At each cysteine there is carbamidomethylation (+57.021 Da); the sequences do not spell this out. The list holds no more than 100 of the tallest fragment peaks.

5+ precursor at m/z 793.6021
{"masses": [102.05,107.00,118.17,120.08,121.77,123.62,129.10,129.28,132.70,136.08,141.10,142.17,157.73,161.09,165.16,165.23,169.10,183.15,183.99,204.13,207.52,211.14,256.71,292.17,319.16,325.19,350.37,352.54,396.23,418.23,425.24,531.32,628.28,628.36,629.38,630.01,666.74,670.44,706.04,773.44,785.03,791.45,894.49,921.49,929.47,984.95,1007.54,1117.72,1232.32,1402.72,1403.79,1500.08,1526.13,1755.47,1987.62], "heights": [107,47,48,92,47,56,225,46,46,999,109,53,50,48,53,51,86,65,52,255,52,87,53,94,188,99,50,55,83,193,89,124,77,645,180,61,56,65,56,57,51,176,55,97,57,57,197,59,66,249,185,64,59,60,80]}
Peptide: APLALERGLRGTHMENVYDFYKPNLASEYPIVDGK
Probability correct: 60%
Observed mass: 3962.974 Da
Identified fragments:
- imm. Y, 136.08
- y6, 628.36
- y2, 204.13
- y13, 1402.72
- y1-18, 129.10
- y4, 418.23
- y3, 319.16
- b8-17, 791.45
- y5, 531.32
- a2, 141.10
- imm. E, 102.05
- int PNL, 325.19
- int YK, 292.17
- imm. F, 120.08
- int PIVD, 425.24
- int PL, 211.14
- b2, 169.10
- b8-17(2+), 396.23
- int PL-28, 183.15

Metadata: Organism of origin: Homo sapiens. Digested with trypsin. Fragmentation technique: HCD.